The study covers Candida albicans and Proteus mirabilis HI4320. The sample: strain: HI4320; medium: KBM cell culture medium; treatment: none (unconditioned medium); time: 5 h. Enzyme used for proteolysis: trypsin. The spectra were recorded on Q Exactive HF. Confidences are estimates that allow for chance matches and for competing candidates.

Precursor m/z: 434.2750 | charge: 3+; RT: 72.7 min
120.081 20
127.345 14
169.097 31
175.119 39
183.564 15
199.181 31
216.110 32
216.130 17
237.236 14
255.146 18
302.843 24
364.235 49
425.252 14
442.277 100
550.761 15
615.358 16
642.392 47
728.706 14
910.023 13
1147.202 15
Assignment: ILHPATLLPAVR - high, 90%
Mods: none | Molecular formula: C61H105N17O14 | Calculated monoisotopic mass: 1299.8027 Da | Precursor mass error: +0.4 ppm | Cleavages seen: 3 of 11 | From protein: Aspartokinase (lysC, B4EYR9) | Protein positions: 266-277 | Measured neutral mass: 1299.803 Da
Fragment assignments: 442.277 y4, 364.235 b3, 175.119 y1, 169.097 int(PA), 199.181 a2, 615.358 b6-H2O, 425.252 y4-NH3